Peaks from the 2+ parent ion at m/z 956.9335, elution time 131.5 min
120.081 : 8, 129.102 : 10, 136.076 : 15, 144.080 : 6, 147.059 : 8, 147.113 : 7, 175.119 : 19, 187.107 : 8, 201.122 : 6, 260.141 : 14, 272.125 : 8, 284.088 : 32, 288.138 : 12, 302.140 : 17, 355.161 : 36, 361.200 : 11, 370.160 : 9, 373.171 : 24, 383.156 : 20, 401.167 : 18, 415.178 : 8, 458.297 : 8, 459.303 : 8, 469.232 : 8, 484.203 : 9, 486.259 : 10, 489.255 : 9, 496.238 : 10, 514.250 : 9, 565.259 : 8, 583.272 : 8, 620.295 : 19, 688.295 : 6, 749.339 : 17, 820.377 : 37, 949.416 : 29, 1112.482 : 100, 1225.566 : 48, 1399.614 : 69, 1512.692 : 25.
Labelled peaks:
136.076 imm. Y
175.119 y1+
260.141 LC(pam)-CO internal
272.125 GDV internal
284.088 b3-H2O+
288.138 LC(pam) internal
361.200 y2+
373.171 a4+
383.156 b4-H2O+
401.167 b4+
486.259 a5+
489.255 y3+
496.238 b5-H2O+
514.250 b5+
620.295 y4+
688.295 b6+
749.339 y5+
820.377 y6+
949.416 y7+
1112.482 y8+
1225.566 y9+
1399.614 y10+
1512.692 y11+
ID: EGDVLC(pam)IYEAEMQWR
Estimated confidence: 90%
Mass error: +1.5 ppm
Backbone bonds with an ion: 11 of 14
Protein: NADH dehydrogenase [ubiquinone] 1 beta subcomplex subunit 10 (Ndufb10, Q9DCS9)
Location: 79-93
Observed mass: 1911.852 Da
Residues the ladder does not order: E1-V4

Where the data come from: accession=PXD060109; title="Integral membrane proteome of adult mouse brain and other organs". Species: Mus musculus. Recorded for this sample: genotype: wild type; material: heart; extract: integral membrane fraction (carbonate-extracted); time: adult. Protein cleavage by trypsin.